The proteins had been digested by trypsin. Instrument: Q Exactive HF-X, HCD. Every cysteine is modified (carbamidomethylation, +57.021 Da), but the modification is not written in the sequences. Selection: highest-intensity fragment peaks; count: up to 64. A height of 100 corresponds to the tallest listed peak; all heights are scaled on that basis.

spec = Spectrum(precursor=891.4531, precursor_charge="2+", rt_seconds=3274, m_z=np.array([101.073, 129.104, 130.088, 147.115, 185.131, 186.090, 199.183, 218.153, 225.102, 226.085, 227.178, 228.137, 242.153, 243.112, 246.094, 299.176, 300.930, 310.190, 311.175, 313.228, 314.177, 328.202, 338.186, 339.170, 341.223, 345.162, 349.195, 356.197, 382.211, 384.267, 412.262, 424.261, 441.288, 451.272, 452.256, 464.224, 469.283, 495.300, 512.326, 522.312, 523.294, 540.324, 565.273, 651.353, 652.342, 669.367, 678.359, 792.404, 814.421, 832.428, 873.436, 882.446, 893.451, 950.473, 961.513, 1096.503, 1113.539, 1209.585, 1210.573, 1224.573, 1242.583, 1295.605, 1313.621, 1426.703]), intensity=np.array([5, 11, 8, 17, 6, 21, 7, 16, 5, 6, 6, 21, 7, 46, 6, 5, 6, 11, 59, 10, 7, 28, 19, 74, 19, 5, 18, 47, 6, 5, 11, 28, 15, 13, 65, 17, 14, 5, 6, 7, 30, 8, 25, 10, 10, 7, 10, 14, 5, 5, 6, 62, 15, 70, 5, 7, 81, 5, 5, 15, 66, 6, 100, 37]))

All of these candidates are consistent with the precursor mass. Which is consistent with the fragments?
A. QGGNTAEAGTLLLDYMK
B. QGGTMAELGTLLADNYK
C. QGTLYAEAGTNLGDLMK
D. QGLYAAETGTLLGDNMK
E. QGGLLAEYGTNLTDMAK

Option E.

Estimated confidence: firm, 99%
Assigned peaks: y1 +K = 147.115 | y2 +A = 218.153 | y3 +M = 349.195 | y4 +D = 464.224 | y5 +T = 565.273 | y6 +L = 678.359 | y7 +N = 792.404 | y8 +T = 893.451 | y9 +G = 950.473 | y10 +Y = 1113.539 | y11 +E = 1242.583 | y12 +A = 1313.621 | y13 +L = 1426.703 | b2 +QG = 186.090 | b3 +G = 243.112 | b4 +L = 356.197 | b5 +L = 469.283 | b6 +A = 540.324 | b7 +E = 669.367 | b8 +Y = 832.428 | y1-H2O = 129.104 | y1-NH3 = 130.088 | y10-NH3 = 1096.503 | y11-H2O = 1224.573 | y12-H2O = 1295.605 | b3-H2O = 225.102 | b3-NH3 = 226.085 | b4-H2O = 338.186 | b4-NH3 = 339.170 | b5-H2O = 451.272 | b5-NH3 = 452.256 | b6-H2O = 522.312 | b6-NH3 = 523.294 | b7-H2O = 651.353 | b7-NH3 = 652.342 | b8-H2O = 814.421 | a1 = 101.073 | a4 = 328.202 | a5 = 441.288 | a6 = 512.326 | precursor-H2O^2 = 882.446 | int. LA = 185.131 | int. LL-CO = 199.183 | int. LL = 227.178 | int. NL = 228.137 | int. LAE = 314.177 | int. GGLL = 341.223